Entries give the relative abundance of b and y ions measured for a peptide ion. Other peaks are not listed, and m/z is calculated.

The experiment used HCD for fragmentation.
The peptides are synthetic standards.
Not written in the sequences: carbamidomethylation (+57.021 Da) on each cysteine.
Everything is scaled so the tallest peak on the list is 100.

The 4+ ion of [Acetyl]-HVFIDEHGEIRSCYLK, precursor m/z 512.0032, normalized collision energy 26
147.113 27 y1
180.077 100 b1
279.145 37 b2
421.549 18 y10+++
426.214 17 b3
459.230 22 b11+++
460.717 6 b7++
464.563 65 y11+++
470.258 42 y7++
539.298 8 b4
540.600 19 y13+++
553.749 15 b9++
563.290 43 y9++
589.623 89 y14+++
622.645 78 y15+++
631.819 17 y10++
654.325 40 b5
696.340 5 y11++
753.854 53 y12++
810.396 45 y13++
811.873 11 b13++
883.930 16 y14++
893.404 6 b14++

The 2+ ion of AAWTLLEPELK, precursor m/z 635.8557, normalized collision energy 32
143.081 6 b2
147.113 14 y1
260.197 26 y2
329.161 12 b3
389.239 2 y3
430.208 13 b4
486.292 100 y4
543.293 5 b5
615.335 23 y5
656.377 2 b6
728.419 60 y6
841.503 55 y7
882.472 4 b8
942.551 61 y8
1128.630 8 y9

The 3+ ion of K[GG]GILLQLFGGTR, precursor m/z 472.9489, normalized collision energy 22
175.119 1 y1
263.671 2 b4++
269.143 28 y5++
320.213 9 b5++
325.685 10 y6++
333.188 8 y3
384.242 33 b6++
389.714 3 y7++
390.210 81 y4
413.251 4 b3
440.784 17 b7++
514.319 4 b8++
526.335 27 b4
537.278 100 y5
639.419 33 b5
650.362 55 y6
767.477 61 b6
778.421 7 y7
880.561 28 b7

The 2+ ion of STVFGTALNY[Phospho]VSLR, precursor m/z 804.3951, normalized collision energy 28
175.119 12 y1
189.087 15 b2
288.155 34 b3
288.203 5 y2
375.235 21 y3
435.224 8 b4
472.734 4 y7++
474.303 16 y4
492.245 2 b5
558.776 3 y9++
587.287 6 y10++
593.293 2 b6
660.821 21 y11++
664.330 4 b7
710.355 5 y12++
717.333 22 y5
831.376 71 y6
944.460 87 y7
1015.497 65 y8
1116.545 36 y9
1173.566 100 y10
1320.635 43 y11
1419.703 4 y12

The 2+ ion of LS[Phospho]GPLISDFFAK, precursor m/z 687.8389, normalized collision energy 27
147.113 15 y1
218.150 4 y2
281.090 11 b2
365.218 5 y3
512.287 11 y4
519.287 18 y9++
547.798 8 y10++
627.314 8 y5
631.297 7 y11++
714.346 100 y6
827.430 50 y7
940.514 11 y8
1037.567 16 y9
1094.588 17 y10
1261.586 5 y11

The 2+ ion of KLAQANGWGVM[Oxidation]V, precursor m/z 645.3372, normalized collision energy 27
118.086 2 y1
242.186 3 b2
265.122 100 y2
313.223 5 b3
364.190 8 y3
421.212 9 y4
441.282 4 b4
463.746 9 b9++
512.319 6 b5
513.280 11 b10++
586.798 13 b11++
607.291 4 y5
626.362 6 b6
664.312 4 y6
683.383 5 b7
778.355 2 y7
849.392 2 y8
869.463 26 b8
926.484 43 b9
1025.553 96 b10
1048.488 1 y10
1172.588 5 b11

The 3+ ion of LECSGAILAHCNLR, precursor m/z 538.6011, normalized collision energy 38
175.119 22 y1
243.134 26 b2
288.203 6 y2
350.171 30 y5++
385.690 14 y6++
402.246 9 y3
403.165 2 b3
442.232 17 y7++
498.774 10 y8++
534.293 5 y9++
562.277 48 y4
562.803 8 y10++
606.319 15 y11++
686.335 6 y12++
699.336 69 y5
750.856 2 y13++
770.373 100 y6
883.457 91 y7
996.541 31 y8
1067.578 7 y9
1124.599 15 y10
1211.631 11 y11